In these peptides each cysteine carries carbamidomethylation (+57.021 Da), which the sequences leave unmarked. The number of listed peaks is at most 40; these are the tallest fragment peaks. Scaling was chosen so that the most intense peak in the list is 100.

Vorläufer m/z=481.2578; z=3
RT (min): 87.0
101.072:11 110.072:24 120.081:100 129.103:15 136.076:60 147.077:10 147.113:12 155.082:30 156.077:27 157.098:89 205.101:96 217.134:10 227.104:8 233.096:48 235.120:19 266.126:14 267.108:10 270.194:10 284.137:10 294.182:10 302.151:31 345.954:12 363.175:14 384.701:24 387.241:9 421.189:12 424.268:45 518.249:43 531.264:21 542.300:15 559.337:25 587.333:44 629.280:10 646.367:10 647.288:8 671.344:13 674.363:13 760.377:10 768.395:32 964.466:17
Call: RLPGYSPETFFK
Chance of being right: 0.99
Mods: none | Molecular formula: C69H100N16O18 | Calculated mass: 1440.7402 Da | Error: +7.9 ppm | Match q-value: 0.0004 | From protein: Vitellogenin (NEMVEDRAFT_v1g205229, A7S177) | Observed mass: 1440.752 Da | Order not fixed by the main ion series: R1-L2, P3-G4, T9-F10
Peak labels: 120.081: imm F; 136.076: imm Y; 424.268: b4; 587.333: b5; 768.395: y6; 559.337: a5; 384.701: y6²⁺; 129.103: y1-H2O; 542.300: y4; 674.363: b6; 671.344: y5; 147.113: y1; 294.182: y2; 646.367: a6; 270.194: b2

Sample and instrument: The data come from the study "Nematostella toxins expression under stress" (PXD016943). The biological material was derived from Nematostella vectensis. Experimental condition: material: whole polyps (3 females pooled); strain: North Carolina population; treatment: control (20 °C, normal conditions). The enzyme used for digestion was trypsin. MS/MS on Q Exactive, fragmentation by HCD.